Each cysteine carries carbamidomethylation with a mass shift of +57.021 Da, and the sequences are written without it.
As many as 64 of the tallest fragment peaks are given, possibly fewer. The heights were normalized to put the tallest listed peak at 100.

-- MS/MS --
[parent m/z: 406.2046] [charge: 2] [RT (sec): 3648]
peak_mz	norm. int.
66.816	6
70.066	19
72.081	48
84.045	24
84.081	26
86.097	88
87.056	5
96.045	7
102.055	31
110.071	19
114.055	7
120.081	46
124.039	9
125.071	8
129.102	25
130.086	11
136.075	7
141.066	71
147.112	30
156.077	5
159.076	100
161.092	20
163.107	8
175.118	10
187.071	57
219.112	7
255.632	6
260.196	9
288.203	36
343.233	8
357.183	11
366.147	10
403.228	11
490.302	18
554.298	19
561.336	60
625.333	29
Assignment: GEAFM(+15.99)LK
Assignment confidence: strong
PTMs: oxidation on M5
Chemical formula: C36H58N8O11S
Theoretical neutral mass: 810.3946 Da
Intensity explained: 66%
Cleavages seen: 4 of 6
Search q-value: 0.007
Neutral mass: 810.395 Da
Matched peaks: 84.045 Imm-E-H2O, 84.081 Imm-K-NH3, 86.097 Imm-L/I, 102.055 Imm-E, 120.081 Imm-F, 129.102 y1-H2O, 130.086 y1-NH3, 147.112 y1, 159.076 a2, 187.071 b2, 219.112 int. AF, 260.196 y2, 343.233 y3-CH4SO, 366.147 int. AFM(+15.99), 490.302 y4-CH4SO, 554.298 y4, 561.336 y5-CH4SO, 625.333 y5

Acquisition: Digestion of the proteins employed trypsin. What were the spectra measured on? Q Exactive Plus.